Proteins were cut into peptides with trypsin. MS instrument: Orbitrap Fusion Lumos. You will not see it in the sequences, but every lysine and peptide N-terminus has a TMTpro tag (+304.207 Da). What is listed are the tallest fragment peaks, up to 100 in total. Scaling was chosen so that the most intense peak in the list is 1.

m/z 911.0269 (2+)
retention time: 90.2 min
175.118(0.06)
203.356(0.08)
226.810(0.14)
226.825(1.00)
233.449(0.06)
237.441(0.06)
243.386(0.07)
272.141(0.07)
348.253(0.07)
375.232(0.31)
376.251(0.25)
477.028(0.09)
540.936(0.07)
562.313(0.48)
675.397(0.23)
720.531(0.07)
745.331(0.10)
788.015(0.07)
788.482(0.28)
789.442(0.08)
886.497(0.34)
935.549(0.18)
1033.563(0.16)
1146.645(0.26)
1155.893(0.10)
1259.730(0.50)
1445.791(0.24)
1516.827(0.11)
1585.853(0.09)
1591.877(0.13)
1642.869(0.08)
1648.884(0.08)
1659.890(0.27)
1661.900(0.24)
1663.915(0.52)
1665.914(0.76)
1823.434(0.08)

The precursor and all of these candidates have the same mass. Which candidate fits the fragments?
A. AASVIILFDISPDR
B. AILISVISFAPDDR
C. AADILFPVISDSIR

It is C, AADILFPVISDSIR.

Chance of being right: 99%
Peak identities: 175.118 [y(1)], 348.253 [a(1)], 375.232 [y(3)], 376.251 [b(1)], 562.313 [b(3)], 675.397 [b(4)], 788.482 [b(5)], 789.442 [y(7)], 886.497 [y(8)], 935.549 [b(6)], 1033.563 [y(9)], 1146.645 [y(10)], 1259.730 [y(11)], 1445.791 [y(13)]